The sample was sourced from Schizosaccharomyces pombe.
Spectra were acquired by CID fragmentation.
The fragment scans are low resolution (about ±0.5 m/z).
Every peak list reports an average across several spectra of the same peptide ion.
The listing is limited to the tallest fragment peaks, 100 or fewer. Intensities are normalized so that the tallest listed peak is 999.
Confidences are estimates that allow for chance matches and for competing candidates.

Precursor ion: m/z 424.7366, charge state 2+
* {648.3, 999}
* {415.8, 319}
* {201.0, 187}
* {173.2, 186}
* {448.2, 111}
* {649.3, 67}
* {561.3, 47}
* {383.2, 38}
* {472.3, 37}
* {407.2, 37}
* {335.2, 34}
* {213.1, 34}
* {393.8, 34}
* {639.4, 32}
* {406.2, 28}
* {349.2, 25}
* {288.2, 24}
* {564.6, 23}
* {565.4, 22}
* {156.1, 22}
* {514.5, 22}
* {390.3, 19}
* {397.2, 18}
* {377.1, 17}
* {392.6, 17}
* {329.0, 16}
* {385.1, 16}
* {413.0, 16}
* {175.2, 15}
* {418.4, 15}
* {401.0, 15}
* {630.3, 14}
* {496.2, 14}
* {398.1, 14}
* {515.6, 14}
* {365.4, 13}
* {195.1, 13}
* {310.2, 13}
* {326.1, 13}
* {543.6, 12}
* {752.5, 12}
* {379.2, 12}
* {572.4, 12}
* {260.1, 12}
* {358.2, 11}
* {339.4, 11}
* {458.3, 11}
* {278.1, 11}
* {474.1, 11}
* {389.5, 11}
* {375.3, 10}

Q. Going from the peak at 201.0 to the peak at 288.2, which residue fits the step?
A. Between the peaks lies a gap of 87.2, matching serine (S), for which the residue mass is 87.0.

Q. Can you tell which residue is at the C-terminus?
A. Arginine (R).

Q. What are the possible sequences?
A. TVSILC(+57.02)R
Reliability: 0.99

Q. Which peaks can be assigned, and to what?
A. 173.2 = a2, 201.0 = b2, 288.2 = b3, 335.2 = y2, 383.2 = b4-H2O, 415.8 = prec-H2O^2, 448.2 = y3, 514.5 = b5, 561.3 = y4, 648.3 = y5, 649.3 = y5 iso1

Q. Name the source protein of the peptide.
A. T-complex protein 1 subunit delta (cct4, P50999), residues 373 to 379.

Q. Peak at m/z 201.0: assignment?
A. Ion b2 is the peak at m/z 201.0: the first 2 residues (TV), charge 1+.

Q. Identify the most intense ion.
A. Ion y5 is the peak at m/z 648.3: the last 5 residues (SILCR), charge 1+.

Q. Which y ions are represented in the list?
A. y2, y3, y4 and y5.